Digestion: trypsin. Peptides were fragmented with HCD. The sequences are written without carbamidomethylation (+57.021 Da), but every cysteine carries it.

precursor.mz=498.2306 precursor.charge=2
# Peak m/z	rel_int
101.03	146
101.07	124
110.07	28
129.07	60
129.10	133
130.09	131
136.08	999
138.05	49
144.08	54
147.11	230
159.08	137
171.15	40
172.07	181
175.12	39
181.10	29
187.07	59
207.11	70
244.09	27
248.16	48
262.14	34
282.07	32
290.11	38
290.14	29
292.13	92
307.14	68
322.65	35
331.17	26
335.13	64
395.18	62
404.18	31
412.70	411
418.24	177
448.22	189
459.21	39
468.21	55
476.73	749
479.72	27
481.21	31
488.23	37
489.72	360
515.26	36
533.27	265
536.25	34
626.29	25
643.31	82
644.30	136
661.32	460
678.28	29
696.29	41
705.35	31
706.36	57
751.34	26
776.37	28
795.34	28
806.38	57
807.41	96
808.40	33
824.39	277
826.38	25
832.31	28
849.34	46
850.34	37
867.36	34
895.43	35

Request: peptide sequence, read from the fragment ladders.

In neutral form, the 2+ precursor at m/z 498.2306 has a mass of 994.447 Da.

y ladder as read from the C-terminus, with water plus a proton (19.018) as the base:
y1 147.11: +128.09 = K
y2 262.14: +115.03 = D
y3 418.24: +156.10 = R
y4 533.27: +115.03 = D
y5 661.32: +128.05 = Q
y6 824.39: +163.07 = Y
y7 895.43: +71.04 = A
Whole peptide (MH+) minus the last y ion: 100.02 = G with the terminal +43.01

b ladder, starting at 1.007 for a proton, read from the N-terminus:
b1 101.03: +100.02 = G with the terminal +43.01
b2 172.07: +71.04 = A
b3 335.13: +163.06 = Y
b 849.34: +514.21 = a stretch that the mass alone does not identify
Taking water and the last b ion from MH+ leaves 128.10 = K

The matching peptide is (carb)-GAYQDRDK; 994.447 Da is its calculated mass.

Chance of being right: 99%
Identified fragments: 101.03 (b_1) | 101.07 (immonium Q) | 129.10 (y_1-H2O) | 130.09 (y_1-NH3) | 136.08 (immonium Y) | 144.08 (a_2) | 147.11 (y_1) | 172.07 (b_2) | 244.09 (QD internal) | 262.14 (y_2) | 292.13 (YQ internal) | 307.14 (a_3) | 322.65 (y_5-NH3++) | 331.17 (y_5++) | 335.13 (b_3) | 404.18 (y_6-NH3++) | 412.70 (y_6++) | 418.24 (y_3) | 448.22 (y_7++) | 489.72 (p-NH3++) | 533.27 (y_4) | 643.31 (y_5-H2O) | 644.30 (y_5-NH3) | 661.32 (y_5) | 824.39 (y_6) | 832.31 (b_7-NH3) | 849.34 (b_7) | 895.43 (y_7)